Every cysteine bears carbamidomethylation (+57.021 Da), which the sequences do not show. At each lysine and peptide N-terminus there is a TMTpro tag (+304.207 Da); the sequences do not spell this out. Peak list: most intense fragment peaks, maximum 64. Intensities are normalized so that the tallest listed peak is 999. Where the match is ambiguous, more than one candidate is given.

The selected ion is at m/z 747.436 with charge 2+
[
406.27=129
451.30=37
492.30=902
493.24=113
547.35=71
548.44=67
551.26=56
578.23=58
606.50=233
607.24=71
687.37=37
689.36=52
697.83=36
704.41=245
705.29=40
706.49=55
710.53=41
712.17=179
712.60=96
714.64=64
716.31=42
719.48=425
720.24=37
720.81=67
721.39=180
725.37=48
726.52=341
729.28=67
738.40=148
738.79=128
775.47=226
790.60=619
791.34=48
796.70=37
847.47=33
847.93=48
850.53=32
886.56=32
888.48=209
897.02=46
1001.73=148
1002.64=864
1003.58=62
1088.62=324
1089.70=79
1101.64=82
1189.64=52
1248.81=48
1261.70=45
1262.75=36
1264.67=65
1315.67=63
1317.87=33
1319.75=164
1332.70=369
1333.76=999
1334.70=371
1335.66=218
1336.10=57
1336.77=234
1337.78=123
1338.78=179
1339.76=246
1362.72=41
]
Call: TSLLAPDVFAR
Confidence in the match: firm, 99%
Next best: n/a
Mods: only the fixed ones; Formula: C62[13C]7H113N15[15N]2O19; Intensity explained: 48%; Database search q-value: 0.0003; From protein: Starvation sensing protein RspB (KY5_0710, A0A291Q2J5); Observed mass: 1492.857 Da; Stretches of unproven order: P6-D7
Annotation: b1 = 406.27, y4 = 492.30, b3 = 606.50, y6-NH3 = 687.37, y6 = 704.41, y6+i = 705.29, b4 = 719.48, precursor-H2O^2 = 738.40, y7 = 775.47, b5 = 790.60, y8 = 888.48, y9 = 1001.73, b7 = 1002.64, b7+i = 1003.58, y10 = 1088.62, y10+i = 1089.70, b8 = 1101.64, b9 = 1248.81, b10 = 1319.75

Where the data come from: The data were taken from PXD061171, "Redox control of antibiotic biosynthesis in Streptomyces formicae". The analysed material came from Streptomyces formicae. Conditions of this sample: material: whole-cell biomass; medium: SFM agar; time: 5 days growth. The proteins had been digested by trypsin. How were the spectra acquired? On Orbitrap Eclipse, using CID. Fragments were measured at unit resolution, so match them within 0.5 m/z.